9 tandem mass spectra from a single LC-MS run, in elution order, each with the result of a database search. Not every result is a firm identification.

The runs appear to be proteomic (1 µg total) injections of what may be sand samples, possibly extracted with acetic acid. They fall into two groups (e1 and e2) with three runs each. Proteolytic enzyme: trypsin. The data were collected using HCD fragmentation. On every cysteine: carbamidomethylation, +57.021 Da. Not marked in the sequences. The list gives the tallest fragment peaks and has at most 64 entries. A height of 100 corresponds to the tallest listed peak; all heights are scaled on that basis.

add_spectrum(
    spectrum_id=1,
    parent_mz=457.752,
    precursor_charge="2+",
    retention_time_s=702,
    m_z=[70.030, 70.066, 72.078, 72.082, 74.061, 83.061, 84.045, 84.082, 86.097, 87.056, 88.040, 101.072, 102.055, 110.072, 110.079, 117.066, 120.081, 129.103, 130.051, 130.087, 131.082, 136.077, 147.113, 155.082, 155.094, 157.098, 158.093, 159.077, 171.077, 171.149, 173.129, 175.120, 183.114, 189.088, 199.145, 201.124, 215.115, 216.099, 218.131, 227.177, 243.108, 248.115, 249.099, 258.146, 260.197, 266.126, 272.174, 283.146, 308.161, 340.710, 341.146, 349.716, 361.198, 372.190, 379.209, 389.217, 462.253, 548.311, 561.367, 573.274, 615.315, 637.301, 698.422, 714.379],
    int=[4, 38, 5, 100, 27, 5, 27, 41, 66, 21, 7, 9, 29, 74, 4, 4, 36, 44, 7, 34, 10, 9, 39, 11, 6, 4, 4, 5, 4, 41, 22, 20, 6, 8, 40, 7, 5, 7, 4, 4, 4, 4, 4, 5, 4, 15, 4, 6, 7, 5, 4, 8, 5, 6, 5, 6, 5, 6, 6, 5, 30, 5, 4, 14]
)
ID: SEHTSLLK (about even, 45%)
Fragment matches:
T immonium 74.061
E-18 immonium 84.045
K-17 immonium 84.082
L/I immonium 86.097
E immonium 102.055
H immonium 110.072
y1-18 129.103
y1-17 130.087
y1 147.113
a2 189.088
y2 260.197
y5-18^2+ 272.174
y6-18^2+ 340.710
y6^2+ 349.716
y5 561.367
b6-18 637.301
y6 698.422

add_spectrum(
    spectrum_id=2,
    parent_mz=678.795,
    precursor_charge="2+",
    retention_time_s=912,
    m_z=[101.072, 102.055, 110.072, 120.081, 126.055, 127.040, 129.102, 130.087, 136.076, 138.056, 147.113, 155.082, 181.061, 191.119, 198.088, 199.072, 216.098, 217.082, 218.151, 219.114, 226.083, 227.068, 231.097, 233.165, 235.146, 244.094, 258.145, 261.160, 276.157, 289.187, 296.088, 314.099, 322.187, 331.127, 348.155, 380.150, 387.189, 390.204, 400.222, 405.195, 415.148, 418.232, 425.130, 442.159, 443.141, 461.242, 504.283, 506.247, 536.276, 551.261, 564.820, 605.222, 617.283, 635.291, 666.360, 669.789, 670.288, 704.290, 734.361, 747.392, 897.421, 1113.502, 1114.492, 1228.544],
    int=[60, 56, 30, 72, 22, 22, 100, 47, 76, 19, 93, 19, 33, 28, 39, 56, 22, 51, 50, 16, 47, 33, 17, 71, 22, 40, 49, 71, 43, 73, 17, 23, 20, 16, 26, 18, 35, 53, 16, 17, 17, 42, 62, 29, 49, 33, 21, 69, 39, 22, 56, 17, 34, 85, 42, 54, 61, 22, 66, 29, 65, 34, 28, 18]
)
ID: QDSEYVETEEK (almost certain, 99%)
PTMs: none | Bond coverage: 10 of 10 | Order not shown by the fragments: none
Fragment matches:
a1 101.072
E immonium 102.055
y1-18 129.102
y1-17 130.087
Y immonium 136.076
y1 147.113
internal SE-18 199.072
a2 216.098
internal SE 217.082
b2-18 226.083
b2-17 227.068
internal ET 231.097
b2 244.094
y2-18 258.145
y2 276.157
b3-17 314.099
b3 331.127
internal SEY 380.150
y3-18 387.189
y3 405.195
b4-18 442.159
b4-17 443.141
y4 506.247
b5-18 605.222
y5-18 617.283
y5 635.291
parent-18^2+ 669.789
parent-17^2+ 670.288
b6-18 704.290
y6 734.361
y7 897.421
y9 1113.502
y10 1228.544

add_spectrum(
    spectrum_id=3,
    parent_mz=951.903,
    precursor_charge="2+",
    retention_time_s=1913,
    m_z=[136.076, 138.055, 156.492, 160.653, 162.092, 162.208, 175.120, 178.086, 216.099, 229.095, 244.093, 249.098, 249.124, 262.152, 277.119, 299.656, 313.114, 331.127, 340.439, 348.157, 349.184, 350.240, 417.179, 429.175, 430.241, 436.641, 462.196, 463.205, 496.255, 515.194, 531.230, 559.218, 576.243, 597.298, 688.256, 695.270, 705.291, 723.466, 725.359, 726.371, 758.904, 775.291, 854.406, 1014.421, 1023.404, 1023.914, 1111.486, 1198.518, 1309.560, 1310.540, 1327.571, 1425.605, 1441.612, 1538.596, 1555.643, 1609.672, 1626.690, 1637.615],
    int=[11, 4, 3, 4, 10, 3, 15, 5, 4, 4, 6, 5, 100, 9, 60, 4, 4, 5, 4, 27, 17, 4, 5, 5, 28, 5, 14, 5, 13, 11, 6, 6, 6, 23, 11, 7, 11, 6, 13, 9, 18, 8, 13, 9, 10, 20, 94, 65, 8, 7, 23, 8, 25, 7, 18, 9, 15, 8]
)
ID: (+26)-SYANNESPCEQTFSSR (about even, 45%)
Fragment matches:
Y immonium 136.076
y1 175.120
internal NE-28 216.099
internal NN 229.095
internal NE 244.093
a2 249.124
y2 262.152
b2 277.119
internal NES-18 313.114
internal NES 331.127
b3 348.157
y3 349.184
internal ANNE 429.175
b4 462.196
y4 496.255
internal PCEQ 515.194
b5-17 559.218
b5 576.243
y5 597.298
b6-17 688.256
b6 705.291
y6 725.359
b7-17 775.291
y7 854.406
y8 1014.421
y9 1111.486
y10 1198.518
y11-18 1309.560
y11-17 1310.540
y11 1327.571
y12 1441.612
y13-17 1538.596
y13 1555.643
y14-17 1609.672
y14 1626.690

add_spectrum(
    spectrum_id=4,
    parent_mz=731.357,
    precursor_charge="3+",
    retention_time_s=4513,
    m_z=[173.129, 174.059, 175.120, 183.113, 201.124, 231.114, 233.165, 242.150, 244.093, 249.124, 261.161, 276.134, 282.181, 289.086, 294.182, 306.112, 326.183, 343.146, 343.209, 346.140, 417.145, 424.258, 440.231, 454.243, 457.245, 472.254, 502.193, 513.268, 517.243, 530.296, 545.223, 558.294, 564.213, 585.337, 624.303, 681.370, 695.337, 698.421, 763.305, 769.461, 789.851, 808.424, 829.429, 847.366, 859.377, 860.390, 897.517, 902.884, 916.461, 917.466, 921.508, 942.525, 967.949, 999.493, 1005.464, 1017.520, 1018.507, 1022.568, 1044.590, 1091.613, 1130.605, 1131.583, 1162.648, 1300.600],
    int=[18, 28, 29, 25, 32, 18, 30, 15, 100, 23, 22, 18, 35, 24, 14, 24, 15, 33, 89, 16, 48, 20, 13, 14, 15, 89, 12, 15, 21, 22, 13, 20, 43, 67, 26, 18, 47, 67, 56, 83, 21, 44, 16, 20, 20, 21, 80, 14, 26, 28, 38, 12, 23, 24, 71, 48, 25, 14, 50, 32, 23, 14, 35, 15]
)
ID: MSAQVPMNMAITGGMLTFYK isolated at M+1 (highly likely, 90%)
PTMs: none | Bond coverage: 7 of 19 | Order not shown by the fragments: M1-V5, P6-N8, M9-A10, G13-L16, F18-K20
Fragment matches:
y3 457.245
b5 517.243
y4 558.294
b8 859.377
y8 916.461
y8 13C 917.466
y9-18 999.493
y9 1017.520
y10 1130.605

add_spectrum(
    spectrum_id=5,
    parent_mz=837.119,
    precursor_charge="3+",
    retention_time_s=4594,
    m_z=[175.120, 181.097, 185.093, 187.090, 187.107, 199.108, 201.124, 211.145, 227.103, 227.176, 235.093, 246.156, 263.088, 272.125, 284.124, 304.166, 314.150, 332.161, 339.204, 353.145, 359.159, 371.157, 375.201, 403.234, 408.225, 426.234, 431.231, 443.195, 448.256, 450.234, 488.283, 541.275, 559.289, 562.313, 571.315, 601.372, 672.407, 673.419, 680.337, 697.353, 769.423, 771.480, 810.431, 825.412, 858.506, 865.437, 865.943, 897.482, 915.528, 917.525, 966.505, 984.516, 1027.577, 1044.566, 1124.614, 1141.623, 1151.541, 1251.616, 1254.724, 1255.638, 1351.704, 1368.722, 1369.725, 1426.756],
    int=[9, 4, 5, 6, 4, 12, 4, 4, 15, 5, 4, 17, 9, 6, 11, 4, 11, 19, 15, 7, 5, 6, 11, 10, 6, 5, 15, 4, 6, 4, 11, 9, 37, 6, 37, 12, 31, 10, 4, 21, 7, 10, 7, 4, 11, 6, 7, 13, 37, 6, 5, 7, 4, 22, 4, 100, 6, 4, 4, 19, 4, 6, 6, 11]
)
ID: PSFVQPLQSVGDLPEGSVALLEAR (almost certain, 99%)
PTMs: none | Bond coverage: 21 of 23 | Order not shown by the fragments: P1-S2, P6-L7
Fragment matches:
y1 175.120
b2 185.093
internal SV 187.107
internal PE-28 199.108
internal PL 211.145
internal PE 227.103
internal LL 227.176
y2 246.156
internal VGD 272.125
internal PEG 284.124
a3 304.166
b3-18 314.150
b3 332.161
internal QPL 339.204
internal SVGD 359.159
internal PEGS 371.157
y3 375.201
a4 403.234
internal PLQS 426.234
b4 431.231
y4 488.283
b5-18 541.275
b5 559.289
y11-18^2+ 562.313
y11^2+ 571.315
y5 601.372
y6 672.407
b7 769.423
y7 771.480
y8 858.506
b8 897.482
y9 915.528
b9-18 966.505
b9 984.516
y10 1044.566
y11 1141.623
b12 1255.638
b13-17 1351.704
b13 1368.722
y13 1369.725
y14 1426.756

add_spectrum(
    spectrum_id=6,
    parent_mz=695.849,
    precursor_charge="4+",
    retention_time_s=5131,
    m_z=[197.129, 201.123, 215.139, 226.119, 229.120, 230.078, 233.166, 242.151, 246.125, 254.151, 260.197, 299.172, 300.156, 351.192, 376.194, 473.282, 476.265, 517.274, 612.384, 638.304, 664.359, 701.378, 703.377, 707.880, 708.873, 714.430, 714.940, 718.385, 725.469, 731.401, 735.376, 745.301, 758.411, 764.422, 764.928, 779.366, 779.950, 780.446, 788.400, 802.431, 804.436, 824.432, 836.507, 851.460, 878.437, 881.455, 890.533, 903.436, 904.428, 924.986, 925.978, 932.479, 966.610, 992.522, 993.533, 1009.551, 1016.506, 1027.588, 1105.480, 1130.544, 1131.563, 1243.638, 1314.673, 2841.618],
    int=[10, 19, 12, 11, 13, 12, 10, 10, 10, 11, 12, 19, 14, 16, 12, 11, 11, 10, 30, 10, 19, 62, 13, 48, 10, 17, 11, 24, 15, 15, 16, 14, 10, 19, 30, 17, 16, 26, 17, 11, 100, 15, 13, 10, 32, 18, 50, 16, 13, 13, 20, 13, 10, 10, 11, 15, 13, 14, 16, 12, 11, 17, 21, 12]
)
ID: MPSCLSSLDNFLSWNHPIVSSFIK isolated at M+1 (highly likely, 90%)
PTMs: only the fixed ones | Bond coverage: 7 of 23 | Order not shown by the fragments: M1-N10, W14-N15, P17-F22, I23-K24
Fragment matches:
y2 260.197
y11^2+ 664.359
y12^2+ 707.880
b7-18 745.301
y13^2+ 764.422
y13^2+ 13C 764.928
y8 890.533
y9 1027.588
b10 1105.480

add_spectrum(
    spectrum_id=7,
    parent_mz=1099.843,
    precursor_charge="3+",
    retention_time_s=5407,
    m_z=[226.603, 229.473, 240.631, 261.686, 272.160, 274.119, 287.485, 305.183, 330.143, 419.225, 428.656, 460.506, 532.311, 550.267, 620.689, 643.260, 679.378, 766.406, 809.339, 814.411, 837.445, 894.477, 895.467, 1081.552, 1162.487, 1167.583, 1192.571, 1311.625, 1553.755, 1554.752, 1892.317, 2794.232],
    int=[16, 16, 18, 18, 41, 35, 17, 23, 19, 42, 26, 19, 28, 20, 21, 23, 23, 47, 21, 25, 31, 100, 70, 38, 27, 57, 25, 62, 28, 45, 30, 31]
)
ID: TTEDSGFAGGFGAASSWLNQGSSWGASFLNSAK isolated at M+2 (highly likely, 90%)
PTMs: none | Bond coverage: 11 of 32 | Order not shown by the fragments: T1-A8, G9-L18, N19-Q20, G21-S22, S23-W24, S31-K33
Fragment matches:
internal SW 274.119
y3 305.183
y4 419.225
y5 532.311
y6 679.378
y7 766.406
b8 809.339
y8 837.445
y9 894.477
y11 1167.583
y13 1311.625
y15 1553.755
y15 13C 1554.752

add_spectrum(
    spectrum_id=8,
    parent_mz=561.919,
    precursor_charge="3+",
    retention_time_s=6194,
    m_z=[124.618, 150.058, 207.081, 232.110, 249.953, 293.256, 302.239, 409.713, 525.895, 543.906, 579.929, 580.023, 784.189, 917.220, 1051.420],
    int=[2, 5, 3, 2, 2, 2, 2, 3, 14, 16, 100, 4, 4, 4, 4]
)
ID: MEITETCGEAEWVK isolated at M+1 (about even, 45%)
Fragment matches:
y7^2+ 409.713
b9 1051.420

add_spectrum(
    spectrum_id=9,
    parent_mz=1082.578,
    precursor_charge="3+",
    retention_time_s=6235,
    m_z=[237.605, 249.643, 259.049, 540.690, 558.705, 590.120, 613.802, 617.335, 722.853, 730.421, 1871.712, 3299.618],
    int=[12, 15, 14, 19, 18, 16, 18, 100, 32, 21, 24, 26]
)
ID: QLVEFETYLNSLKEPADAEKPLEIPEIK isolated at M+2 (less likely, 35%) or IVRASNGDAWVEAHGKLYSPSQIGAFVLMK isolated at M+1 (less likely, 15%)
More than one sequence is compatible with the scan.
Fragment matches, assuming the first:
b5 617.335